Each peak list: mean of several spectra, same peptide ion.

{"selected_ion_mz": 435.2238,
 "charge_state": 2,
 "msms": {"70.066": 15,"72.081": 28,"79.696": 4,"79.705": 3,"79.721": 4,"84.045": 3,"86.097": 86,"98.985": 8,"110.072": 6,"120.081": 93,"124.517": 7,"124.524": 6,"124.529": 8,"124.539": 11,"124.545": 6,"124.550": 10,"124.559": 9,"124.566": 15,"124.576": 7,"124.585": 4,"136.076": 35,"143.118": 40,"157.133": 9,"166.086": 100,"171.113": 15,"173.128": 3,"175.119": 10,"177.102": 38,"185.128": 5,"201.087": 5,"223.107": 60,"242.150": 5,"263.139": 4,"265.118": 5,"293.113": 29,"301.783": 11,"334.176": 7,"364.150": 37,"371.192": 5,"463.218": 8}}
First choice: AVYEAIGF 99%
Modified residues: none
Calculated monoisotopic mass: 868.4331 Da
Protein match: Tryptophan--tRNA ligase (trpS, P00954)
Taxon: Escherichia coli
Residues whose order the peaks leave open: A1-V2, A5-I6
Peak assignments: 166.086 -> y1 | 120.081 -> immonium F | 86.097 -> immonium L/I | 223.107 -> y2 | 143.118 -> a2 | 364.150 -> internal YEA | 136.076 -> immonium Y | 293.113 -> internal YE | 72.081 -> immonium V | 171.113 -> b2 | 157.133 -> internal AI-28 | 463.218 -> b4 | 334.176 -> b3 | 265.118 -> internal YE-28 | 371.192 -> internal EAIG | 201.087 -> internal EA | 185.128 -> internal AI | 242.150 -> internal AIG | 263.139 -> internal VY | 84.045 -> immonium E-18

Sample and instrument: Biological source: Escherichia coli. Precursors were fragmented using HCD.